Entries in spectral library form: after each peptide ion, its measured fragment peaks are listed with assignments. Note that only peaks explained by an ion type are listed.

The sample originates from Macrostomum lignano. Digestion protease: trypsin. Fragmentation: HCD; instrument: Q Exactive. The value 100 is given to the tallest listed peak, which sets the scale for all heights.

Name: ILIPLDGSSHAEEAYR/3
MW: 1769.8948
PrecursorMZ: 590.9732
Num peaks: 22
102.056 4 immonium E
110.072 14 immonium H
136.076 7 immonium Y
175.119 18 y1
183.149 48 internal IP-CO
199.181 100 a2
211.145 17 internal IP
227.176 99 b2
326.171 15 internal PLD
409.219 6 y3
477.887 4 y13^3
538.263 7 y4
553.748 17 y10^2
611.259 17 y11^2
667.304 7 y5
667.804 15 y12^2
716.330 32 y13^2
738.345 27 y6
875.402 14 y7
962.430 13 y8
1106.484 11 y10
1221.513 17 y11
Certainty: confident

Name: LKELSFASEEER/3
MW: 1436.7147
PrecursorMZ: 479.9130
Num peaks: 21
102.055 12 immonium E
120.081 98 immonium F
158.092 6 y1-NH3
159.076 4 internal AS
175.119 38 y1
189.087 16 internal SE-CO
207.113 10 internal SF-CO
217.082 5 internal SE
235.107 5 internal SF
242.187 11 b2
304.162 39 y2
371.231 4 b3
433.205 40 y3
544.235 5 y4-H2O
553.334 4 b5-H2O
562.247 30 y4
631.265 5 y5-H2O
649.280 100 y5
702.304 11 y6-H2O
718.412 11 b6
720.316 34 y6
Certainty: confident